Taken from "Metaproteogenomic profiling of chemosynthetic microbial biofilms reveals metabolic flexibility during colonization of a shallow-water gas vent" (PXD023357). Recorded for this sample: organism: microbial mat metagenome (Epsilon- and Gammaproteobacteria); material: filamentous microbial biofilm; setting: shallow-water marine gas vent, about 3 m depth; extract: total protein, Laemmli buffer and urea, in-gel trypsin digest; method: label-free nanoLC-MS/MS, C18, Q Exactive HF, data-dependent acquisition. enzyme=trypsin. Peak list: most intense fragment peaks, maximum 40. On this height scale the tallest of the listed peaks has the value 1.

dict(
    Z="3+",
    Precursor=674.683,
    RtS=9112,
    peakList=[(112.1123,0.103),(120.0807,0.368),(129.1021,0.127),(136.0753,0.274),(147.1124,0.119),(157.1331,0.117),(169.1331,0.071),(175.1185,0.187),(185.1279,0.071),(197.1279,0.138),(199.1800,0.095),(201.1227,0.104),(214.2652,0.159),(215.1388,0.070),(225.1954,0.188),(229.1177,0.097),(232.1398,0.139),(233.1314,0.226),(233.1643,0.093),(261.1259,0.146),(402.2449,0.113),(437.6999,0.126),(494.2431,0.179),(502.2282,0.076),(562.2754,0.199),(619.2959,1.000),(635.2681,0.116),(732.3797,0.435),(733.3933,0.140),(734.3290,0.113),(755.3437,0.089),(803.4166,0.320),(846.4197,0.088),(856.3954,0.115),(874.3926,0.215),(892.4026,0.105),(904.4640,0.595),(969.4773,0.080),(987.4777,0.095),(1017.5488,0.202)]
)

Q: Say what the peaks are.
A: 619.2959 = y6+, 904.4640 = y9+, 732.3797 = y7+, 803.4166 = y8+, 233.1314 = a2+, 874.3926 = b9-H2O+, 1017.5488 = y10+, 562.2754 = y5+, 175.1185 = y1+, 261.1259 = b2+, 232.1398 = y2+, 197.1279 = b2-CH4SO+, 157.1331 = AL-CO internal, 635.2681 = b6+, 402.2449 = y4+, 892.4026 = b9+, 201.1227 = LS internal, 229.1177 = EV internal, 987.4777 = b10-H2O+, 185.1279 = AL internal, 215.1388 = TL internal

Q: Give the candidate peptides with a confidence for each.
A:
1. M[+15.9949]LSSAEVGTLITALGC[+57.0215]GIGR: 0.99

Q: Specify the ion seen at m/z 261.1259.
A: The ion b2+ gives the peak at m/z 261.1259; it corresponds to the first 2 residues (ML), charge 1+.

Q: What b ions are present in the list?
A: b2, b6 and b9.

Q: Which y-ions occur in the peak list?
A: y1, y2, y4, y5, y6, y7, y8, y9 and y10.